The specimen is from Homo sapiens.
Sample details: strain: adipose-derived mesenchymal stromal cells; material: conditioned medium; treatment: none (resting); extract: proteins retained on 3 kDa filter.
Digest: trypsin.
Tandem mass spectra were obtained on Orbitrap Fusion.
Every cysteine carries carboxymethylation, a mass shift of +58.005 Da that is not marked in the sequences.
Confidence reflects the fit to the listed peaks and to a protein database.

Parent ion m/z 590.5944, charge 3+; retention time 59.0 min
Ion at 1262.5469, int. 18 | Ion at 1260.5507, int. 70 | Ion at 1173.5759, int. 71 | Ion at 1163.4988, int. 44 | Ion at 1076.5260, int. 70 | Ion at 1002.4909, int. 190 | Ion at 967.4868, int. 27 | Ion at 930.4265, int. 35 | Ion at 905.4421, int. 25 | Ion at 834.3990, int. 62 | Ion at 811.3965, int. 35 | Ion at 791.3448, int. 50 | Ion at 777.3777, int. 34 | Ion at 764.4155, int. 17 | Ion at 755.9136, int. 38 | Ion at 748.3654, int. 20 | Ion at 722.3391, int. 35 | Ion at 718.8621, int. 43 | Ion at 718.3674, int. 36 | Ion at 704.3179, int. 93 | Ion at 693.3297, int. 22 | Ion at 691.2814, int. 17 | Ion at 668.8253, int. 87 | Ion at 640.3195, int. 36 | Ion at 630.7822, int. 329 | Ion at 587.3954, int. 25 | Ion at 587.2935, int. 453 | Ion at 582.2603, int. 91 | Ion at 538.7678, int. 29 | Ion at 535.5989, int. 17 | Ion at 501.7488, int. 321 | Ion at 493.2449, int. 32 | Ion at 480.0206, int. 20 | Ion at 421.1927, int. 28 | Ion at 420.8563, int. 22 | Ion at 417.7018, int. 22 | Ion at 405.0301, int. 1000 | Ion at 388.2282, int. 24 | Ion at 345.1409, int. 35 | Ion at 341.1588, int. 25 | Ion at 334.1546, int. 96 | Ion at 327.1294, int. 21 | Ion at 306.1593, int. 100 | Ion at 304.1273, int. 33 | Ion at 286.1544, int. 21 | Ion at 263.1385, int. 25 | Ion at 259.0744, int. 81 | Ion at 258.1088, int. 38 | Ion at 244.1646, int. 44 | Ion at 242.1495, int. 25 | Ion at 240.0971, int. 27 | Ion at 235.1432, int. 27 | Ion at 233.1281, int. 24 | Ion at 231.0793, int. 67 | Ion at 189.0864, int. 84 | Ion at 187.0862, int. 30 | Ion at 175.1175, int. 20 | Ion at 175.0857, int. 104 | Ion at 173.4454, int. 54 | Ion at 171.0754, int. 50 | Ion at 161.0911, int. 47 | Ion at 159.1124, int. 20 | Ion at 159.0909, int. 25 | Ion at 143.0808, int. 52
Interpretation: STSSFPCPAGHFNGFR
ID confidence: 99%
Other candidates: none close
Elemental formula: C78H108N22O24S
Calculated mass: 1768.7628 Da
Error: -0.8 ppm
Cleavages seen: 11 of 15
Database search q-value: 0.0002
Protein match: Galectin-3-binding protein (LGALS3BP, Q08380)
Taxon: Homo sapiens
Measured neutral mass: 1768.761 Da
Residues whose order the peaks leave open: S1-T2, N13-F15
Annotated peaks:
a2 161.0911
b2-18 171.0754
y1 175.1175
b2 189.0864
b3-18 258.1088
b4-18 345.1409
y7^2 417.7018
y4 493.2449
y9^2 501.7488
y10^2 582.2603
y11^2 630.7822
y5 640.3195
y12^2 704.3179
y6 777.3777
y14^2 791.3448
y7 834.3990
y8 905.4421
y9 1002.4909
y10 1163.4988
y11 1260.5507